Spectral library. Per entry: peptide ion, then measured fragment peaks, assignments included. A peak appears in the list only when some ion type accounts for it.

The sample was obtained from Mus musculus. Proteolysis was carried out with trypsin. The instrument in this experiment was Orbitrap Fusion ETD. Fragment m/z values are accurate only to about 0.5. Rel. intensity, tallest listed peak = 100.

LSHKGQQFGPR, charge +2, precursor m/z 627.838
320.05	12	b3-H2O
329.11	7	y3
338.08	19	b3
448.28	8	b4-H2O
466.23	17	b4
527.94	100	y9^2
571.32	48	y10^2
618.54	87	precursor-H2O^2
732.40	6	y6
789.30	100	y7
790.33	51	y7 13C
917.43	26	y8
918.42	12	y8 13C
926.39	9	b8
Match probability: 0.99

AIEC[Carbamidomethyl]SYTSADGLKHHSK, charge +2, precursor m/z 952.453
508.19	22	y4
636.27	14	y5
806.34	100	y7
894.28	19	b8-H2O
917.28	43	y16^2
944.25	39	precursor-NH3^2
1098.38	19	b10
1180.50	14	y11
Match probability: 0.98

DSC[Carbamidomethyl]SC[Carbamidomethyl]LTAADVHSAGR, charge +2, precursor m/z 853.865
527.31	31	y5
626.33	40	y6
723.27	23	b6 or y7-H2O
741.16	51	y7
796.71	100	y15^2
812.26	44	y8
823.88	79	b7
845.04	98	precursor-H2O^2
883.36	31	y9
895.06	32	b8
966.37	30	b9 or y10-H2O
984.47	61	y10
1180.44	40	b11
1317.41	33	b12
Match probability: 0.99

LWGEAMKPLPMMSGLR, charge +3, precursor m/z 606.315
300.18	10	b2
396.32	11	y7^2
505.25	10	b9-NH3^2 or b9-H2O^2
563.30	8	y5
565.43	9	y10^2
666.33	16	y12^2
688.28	7	b6
759.58	100	y14^2
791.44	8	y7
816.53	4	b7
1026.54	5	b9
Match probability: 0.99